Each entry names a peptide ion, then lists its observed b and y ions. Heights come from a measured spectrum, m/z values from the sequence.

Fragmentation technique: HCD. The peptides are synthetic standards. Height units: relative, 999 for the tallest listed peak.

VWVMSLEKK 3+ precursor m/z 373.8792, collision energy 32
* 138.108   3 y2++
* 147.113   311 y1
* 275.208   733 y2
* 286.155   649 b2
* 302.687   31 y5++
* 368.207   78 y6++
* 385.223   141 b3
* 404.250   285 y3
* 417.741   43 y7++
* 510.781   11 y8++
* 517.334   204 y4
* 603.296   11 b5
* 604.366   954 y5
* 735.407   999 y6
* 834.475   231 y7

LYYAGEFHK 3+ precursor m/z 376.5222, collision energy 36
* 142.589   5 y2++
* 147.113   183 y1
* 216.124   18 y3++
* 277.155   118 b2
* 284.172   999 y2
* 309.156   43 y5++
* 344.674   33 y6++
* 431.240   387 y3
* 440.218   7 b3
* 617.304   476 y5
* 688.341   617 y6
* 851.405   102 y7

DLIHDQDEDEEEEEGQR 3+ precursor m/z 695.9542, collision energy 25
* 175.119   177 y1
* 229.118   131 b2
* 245.124   15 y4++
* 303.178   92 y2
* 309.646   28 y5++
* 342.202   27 b3
* 360.199   814 y3
* 361.677   8 b6++
* 374.167   48 y6++
* 419.190   42 b7++
* 438.688   64 y7++
* 479.261   83 b4
* 483.712   99 b8++
* 489.242   725 y4
* 503.210   24 y8++
* 541.225   267 b9++
* 560.723   29 y9++
* 594.288   68 b5
* 605.747   247 b10++
* 618.284   905 y5
* 670.268   218 b11++
* 722.347   184 b6
* 734.789   127 b12++
* 747.327   999 y6
* 799.310   49 b13++
* 837.374   308 b7
* 863.832   28 b14++
* 872.830   20 y14++
* 876.369   497 y7
* 892.342   6 b15++
* 929.372   24 y15++
* 956.372   6 b16++
* 966.416   458 b8
* 1005.412   131 y8
* 1081.443   531 b9
* 1120.439   102 y9
* 1210.486   479 b10
* 1249.481   9 y10
* 1339.528   241 b11
* 1364.508   5 y11
* 1468.571   73 b12
* 1597.614   13 b13

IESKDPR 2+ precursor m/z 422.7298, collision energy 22
* 175.119   85 y1
* 243.134   51 b2
* 272.172   999 y2
* 458.261   37 b4
* 573.288   681 b5
* 602.326   75 y5

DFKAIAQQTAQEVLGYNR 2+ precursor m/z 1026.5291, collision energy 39
* 175.119   532 y1
* 391.198   131 b3
* 462.235   999 b4
* 509.247   211 y4
* 622.331   147 y5
* 721.399   200 y6
* 1049.537   140 y9
* 1150.585   357 y10
* 1278.644   206 y11
* 1406.702   228 y12
* 1477.739   503 y13
* 1590.823   165 y14

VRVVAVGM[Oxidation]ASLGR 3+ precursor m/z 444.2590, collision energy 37
* 175.119   354 y1
* 227.660   7 b4++
* 232.140   204 y2
* 256.177   110 b2
* 263.179   7 b5++
* 312.713   8 b6++
* 341.224   10 b7++
* 345.224   236 y3
* 355.245   86 b3
* 432.257   559 y4
* 454.314   219 b4
* 503.294   837 y5
* 525.351   999 b5
* 624.419   144 b6
* 650.329   41 y6
* 681.441   763 b7
* 707.350   81 y7
* 828.476   36 b8

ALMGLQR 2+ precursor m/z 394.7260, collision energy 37
* 175.119   464 y1
* 185.128   227 b2
* 303.178   111 y2
* 416.262   122 y3
* 473.283   895 y4
* 604.324   999 y5
* 717.408   37 y6

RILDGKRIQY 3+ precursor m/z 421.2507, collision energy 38
* 182.081   284 y1
* 270.192   560 b2
* 382.724   62 y6++
* 383.277   290 b3
* 420.264   311 b7++
* 440.238   21 y7++
* 476.806   97 b8++
* 498.303   999 b4
* 540.835   93 b9++
* 555.325   79 b5
* 579.325   167 y4
* 683.420   98 b6
* 707.420   30 y5
* 764.441   91 y6
* 879.468   51 y7
* 992.552   13 y8

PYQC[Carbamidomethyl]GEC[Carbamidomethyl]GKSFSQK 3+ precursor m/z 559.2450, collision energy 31
* 147.113   295 y1
* 261.123   467 b2
* 275.171   48 y2
* 362.203   149 y3
* 389.182   266 b3
* 391.214   41 y7++
* 471.229   249 y8++
* 509.272   98 y4
* 549.213   71 b4
* 564.261   265 y10++
* 584.232   63 b10++
* 596.304   300 y5
* 606.234   65 b5
* 644.276   728 y11++
* 657.766   20 b11++
* 701.282   43 b12++
* 708.306   743 y12++
* 724.399   48 y6
* 735.277   125 b6
* 789.837   999 y13++
* 895.307   36 b7
* 941.451   163 y8
* 952.329   38 b8
* 1070.494   35 y9
* 1127.515   114 y10
* 1287.546   144 y11

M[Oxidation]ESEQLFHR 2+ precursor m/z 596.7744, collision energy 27
* 175.119   426 y1
* 277.085   550 b2
* 312.178   560 y2
* 350.698   17 y5++
* 364.117   173 b3
* 415.219   24 y6++
* 458.735   303 y7++
* 459.246   755 y3
* 493.160   100 b4
* 523.257   66 y8++
* 572.330   419 y4
* 621.218   130 b5
* 700.389   421 y5
* 734.303   133 b6
* 829.432   343 y6
* 881.371   72 b7
* 916.464   999 y7
* 1018.430   140 b8
* 1045.506   145 y8

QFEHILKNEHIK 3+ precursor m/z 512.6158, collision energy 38
* 147.113   999 y1
* 260.197   456 y2
* 276.134   56 b2
* 320.674   48 y5++
* 384.722   115 y6++
* 397.256   374 y3
* 441.264   192 y7++
* 497.806   106 y8++
* 526.298   261 y4
* 542.236   132 b4
* 566.335   237 y9++
* 640.341   915 y5
* 655.320   68 b5
* 704.391   73 y11++
* 768.436   681 y6
* 881.520   543 y7
* 896.499   83 b7
* 994.604   199 y8